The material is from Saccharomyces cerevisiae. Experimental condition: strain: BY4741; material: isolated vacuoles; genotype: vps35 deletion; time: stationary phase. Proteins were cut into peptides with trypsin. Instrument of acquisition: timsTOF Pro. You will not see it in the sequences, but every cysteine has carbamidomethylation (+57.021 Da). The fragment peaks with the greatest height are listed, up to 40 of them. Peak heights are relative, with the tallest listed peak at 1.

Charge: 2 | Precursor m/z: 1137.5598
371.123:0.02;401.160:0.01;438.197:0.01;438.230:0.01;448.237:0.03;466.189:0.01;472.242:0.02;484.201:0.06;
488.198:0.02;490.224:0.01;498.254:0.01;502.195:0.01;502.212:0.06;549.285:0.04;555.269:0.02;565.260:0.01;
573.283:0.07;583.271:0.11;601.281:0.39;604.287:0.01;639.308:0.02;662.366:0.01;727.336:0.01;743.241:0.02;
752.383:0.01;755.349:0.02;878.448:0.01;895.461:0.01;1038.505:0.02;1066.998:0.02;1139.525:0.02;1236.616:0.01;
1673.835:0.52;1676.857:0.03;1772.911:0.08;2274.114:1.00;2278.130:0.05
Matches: {"EDGSIVPGPSVGGSPEFITVSDK": 0.90}
Mods: none | Chemical formula: C99H156N24O37 | Precursor error: -0.6 ppm | Share of listed intensity explained: 88% | From protein: Acetyl-CoA hydrolase (ACH1, P32316) | Protein positions: 152-174 | Neutral mass: 2273.105 Da
Fragment matches:
2274.114: parent
1673.835: y17
601.281: b6
583.271: b6-H2O
1772.911: y18
573.283: a6
502.212: b5
484.201: b5-H2O
549.285: y5
448.237: y4
371.123: b4-H2O
755.349: b8
1038.505: b11
1236.616: y12
662.366: y6
878.448: y18-NH3²⁺
438.230: int. PGPSV